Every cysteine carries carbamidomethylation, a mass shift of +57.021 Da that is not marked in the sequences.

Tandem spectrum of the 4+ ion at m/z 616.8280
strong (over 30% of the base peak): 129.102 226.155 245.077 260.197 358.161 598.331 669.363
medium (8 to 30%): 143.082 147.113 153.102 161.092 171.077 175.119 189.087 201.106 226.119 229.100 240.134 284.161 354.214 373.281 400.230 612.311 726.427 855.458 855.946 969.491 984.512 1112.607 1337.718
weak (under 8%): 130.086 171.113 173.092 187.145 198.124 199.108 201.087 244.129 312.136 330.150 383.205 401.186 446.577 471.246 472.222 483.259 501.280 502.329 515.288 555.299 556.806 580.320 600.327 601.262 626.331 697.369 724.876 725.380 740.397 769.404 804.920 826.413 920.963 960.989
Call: STIPKPMTAAEPQKEEKPTPQR 99%
Share of listed intensity explained: 59%
Neutral mass: 2463.283 Da
Order not fixed by the main ion series: S1-T2, I3-K5, M7-T8, A10-E11, P12-Q13, P20-Q21
Assignments: 598.331 = y5, 226.155 = int. PK, 669.363 = y11^2+, 400.230 = y3, 226.119 = int. PQ, 189.087 = b2, 1337.718 = y11, 969.491 = y17^2+, 143.082 = int. AA, 984.512 = y8, 161.092 = a2, 726.427 = y6, 175.119 = y1, 1112.607 = y9, 284.161 = b3-18, 201.106 = int. PM-28, 229.100 = int. PM, 354.214 = int. PQK, 171.077 = b2-18, 173.092 = int. TA, 804.920 = y14^2+, 556.806 = y9^2+, 555.299 = int. PKPMT, 626.331 = int. PKPMTA, 740.397 = int. PQKEEK, 601.262 = int. PMTAAE, 330.150 = int. PMT, 725.380 = y12-18^2+ 13C, 501.280 = y4, 580.320 = y5-18, 401.186 = int. PMTA, 483.259 = int. EPQK, 312.136 = int. PMT-18, 198.124 = int. PQ-28, 383.205 = y3-17, 472.222 = int. PMTAA, 724.876 = y12-18^2+, 171.113 = int. PT-28, 244.129 = int. TAA, 920.963 = y16^2+, 199.108 = int. PT, 446.577 = y11^3+, 769.404 = y13^2+, 201.087 = int. AE

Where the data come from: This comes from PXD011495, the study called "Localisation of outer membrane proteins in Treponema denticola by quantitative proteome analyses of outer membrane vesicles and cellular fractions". Taxon: Treponema denticola ATCC 35405. Sample conditions: strain: ATCC 35405. Digest: trypsin. Instrument and fragmentation method: Q Exactive, HCD.